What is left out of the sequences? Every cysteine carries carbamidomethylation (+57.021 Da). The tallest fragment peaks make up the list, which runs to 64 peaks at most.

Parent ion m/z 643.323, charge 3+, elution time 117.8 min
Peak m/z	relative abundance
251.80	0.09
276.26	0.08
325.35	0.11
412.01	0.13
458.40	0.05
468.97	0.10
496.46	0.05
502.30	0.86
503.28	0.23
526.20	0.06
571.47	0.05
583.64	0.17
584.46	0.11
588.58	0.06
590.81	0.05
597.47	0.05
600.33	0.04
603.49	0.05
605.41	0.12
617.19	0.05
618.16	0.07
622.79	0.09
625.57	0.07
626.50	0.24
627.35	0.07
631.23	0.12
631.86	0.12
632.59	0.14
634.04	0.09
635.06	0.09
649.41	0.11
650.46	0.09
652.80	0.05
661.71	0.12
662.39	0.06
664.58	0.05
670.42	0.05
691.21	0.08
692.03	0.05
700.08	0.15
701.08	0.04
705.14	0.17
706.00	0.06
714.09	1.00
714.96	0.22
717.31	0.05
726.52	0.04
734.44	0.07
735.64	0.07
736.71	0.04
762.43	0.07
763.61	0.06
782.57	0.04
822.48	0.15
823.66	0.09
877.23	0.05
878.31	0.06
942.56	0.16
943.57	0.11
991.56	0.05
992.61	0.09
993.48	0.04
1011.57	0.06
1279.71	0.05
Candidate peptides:
#1 VRLEYFQDDLFPETR | 99%
Calculated mass: 1926.9476 Da
Share of listed intensity explained: 42%
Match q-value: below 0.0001
Explained peaks: {"y4(2+)": 251.80, "y2": 276.26, "y5(2+)": 325.35, "b7(2+)": 468.97, "y4": 502.30, "y4 iso1": 503.28, "b9(2+)": 583.64, "y5": 649.41, "b11-H2O(2+)": 705.14, "b11(2+)": 714.09, "y8": 992.61, "y8 iso1": 993.48, "b10": 1279.71}

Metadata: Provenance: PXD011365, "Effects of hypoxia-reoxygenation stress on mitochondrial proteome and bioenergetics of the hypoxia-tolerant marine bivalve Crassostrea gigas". Organism: Magallana gigas. Recorded for this sample: material: gill mitochondria; extract: phosphoprotein-enriched mitochondrial proteins. Protease: trypsin. The experiment used CID for fragmentation. Fragment tolerance: 0.5 m/z.